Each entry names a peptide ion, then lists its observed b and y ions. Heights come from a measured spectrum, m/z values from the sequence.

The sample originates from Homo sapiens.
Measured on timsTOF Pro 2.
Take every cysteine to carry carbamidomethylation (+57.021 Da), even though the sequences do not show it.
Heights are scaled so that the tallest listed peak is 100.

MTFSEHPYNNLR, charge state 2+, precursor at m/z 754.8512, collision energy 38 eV
402.246 [59] [y3],
596.238 [37] [b5],
733.297 [79] [b6],
776.405 [100] [y6],
913.464 [72] [y7],
1129.538 [48] [y9]

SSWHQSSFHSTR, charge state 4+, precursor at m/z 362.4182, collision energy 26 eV
276.167 [41] [y2],
363.199 [69] [y3],
411.199 [66] [y7 2+],
475.228 [43] [y8 2+],
500.258 [100] [y4],
543.757 [49] [y9 2+],
626.268 [43] [b5],
647.326 [65] [y5],
734.358 [42] [y6],
800.332 [24] [b7],
821.390 [72] [y7],
949.449 [45] [y8]

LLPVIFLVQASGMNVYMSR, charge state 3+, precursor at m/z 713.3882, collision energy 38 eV
479.218 [100] [y8 2+],
556.255 [65] [y4],
655.323 [43] [y5],
796.533 [44] [b7],
900.407 [62] [y7],
1044.460 [44] [y9],
1115.497 [19] [y10]

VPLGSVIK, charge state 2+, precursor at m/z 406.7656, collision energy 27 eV
260.197 [47] [y2],
446.297 [3] [y4],
454.266 [25] [b5],
503.319 [67] [y5],
553.334 [11] [b6],
616.403 [97] [y6],
713.456 [100] [y7]

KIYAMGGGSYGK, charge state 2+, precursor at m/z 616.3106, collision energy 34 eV
242.186 [91] [b2],
625.294 [100] [y7],
827.372 [12] [y9],
865.424 [97] [b9],
990.435 [20] [y10],
1028.487 [71] [b10]

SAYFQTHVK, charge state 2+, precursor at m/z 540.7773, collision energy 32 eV
322.140 [64] [b3],
383.240 [64] [y3],
469.208 [47] [b4],
484.288 [48] [y4],
612.346 [100] [y5],
759.415 [89] [y6],
835.373 [17] [b7],
922.478 [64] [y7]

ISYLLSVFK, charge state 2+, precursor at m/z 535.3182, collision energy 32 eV
294.181 [33] [y2],
364.187 [24] [b3],
393.250 [32] [y3],
477.271 [57] [b4],
480.282 [40] [y4],
593.366 [71] [y5],
706.450 [76] [y6],
869.513 [100] [y7],
956.545 [77] [y8]